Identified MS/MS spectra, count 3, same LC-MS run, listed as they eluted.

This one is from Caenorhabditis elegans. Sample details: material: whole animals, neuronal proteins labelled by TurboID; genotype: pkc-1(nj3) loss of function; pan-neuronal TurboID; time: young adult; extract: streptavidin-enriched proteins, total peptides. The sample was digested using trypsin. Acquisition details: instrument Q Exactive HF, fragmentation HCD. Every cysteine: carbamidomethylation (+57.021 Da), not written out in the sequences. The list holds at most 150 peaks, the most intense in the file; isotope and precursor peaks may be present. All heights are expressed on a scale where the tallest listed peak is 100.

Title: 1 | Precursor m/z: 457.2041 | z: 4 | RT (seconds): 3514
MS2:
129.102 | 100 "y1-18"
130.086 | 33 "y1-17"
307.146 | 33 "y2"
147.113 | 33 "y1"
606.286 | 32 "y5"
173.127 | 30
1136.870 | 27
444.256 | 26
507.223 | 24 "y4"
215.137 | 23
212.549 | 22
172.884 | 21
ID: MGNEHATHDQVVEACK
How sure: 90%
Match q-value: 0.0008

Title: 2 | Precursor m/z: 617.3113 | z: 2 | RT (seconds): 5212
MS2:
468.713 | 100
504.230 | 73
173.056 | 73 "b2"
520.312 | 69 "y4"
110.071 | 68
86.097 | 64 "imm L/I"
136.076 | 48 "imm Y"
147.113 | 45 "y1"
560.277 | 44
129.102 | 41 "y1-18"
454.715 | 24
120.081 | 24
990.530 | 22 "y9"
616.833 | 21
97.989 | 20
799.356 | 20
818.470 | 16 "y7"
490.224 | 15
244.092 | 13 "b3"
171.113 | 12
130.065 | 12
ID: DGAGDGQIPYIK
How sure: 90%
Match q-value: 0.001

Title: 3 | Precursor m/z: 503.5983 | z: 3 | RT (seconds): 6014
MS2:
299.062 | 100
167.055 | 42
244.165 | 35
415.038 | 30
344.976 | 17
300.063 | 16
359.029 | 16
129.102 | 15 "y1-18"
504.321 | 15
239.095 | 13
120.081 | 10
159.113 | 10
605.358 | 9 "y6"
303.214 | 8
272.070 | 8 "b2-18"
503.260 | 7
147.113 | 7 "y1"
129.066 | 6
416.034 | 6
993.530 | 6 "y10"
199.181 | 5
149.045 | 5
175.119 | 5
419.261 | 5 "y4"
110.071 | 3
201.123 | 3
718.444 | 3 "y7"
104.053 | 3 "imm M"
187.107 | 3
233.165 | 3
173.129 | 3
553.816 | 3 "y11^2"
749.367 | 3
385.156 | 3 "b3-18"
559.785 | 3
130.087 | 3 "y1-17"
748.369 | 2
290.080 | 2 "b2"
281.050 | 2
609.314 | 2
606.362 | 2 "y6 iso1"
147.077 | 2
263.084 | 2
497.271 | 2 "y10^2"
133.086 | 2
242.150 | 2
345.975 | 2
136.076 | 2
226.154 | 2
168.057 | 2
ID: ECIISGMLSVSGKK
How sure: 90%
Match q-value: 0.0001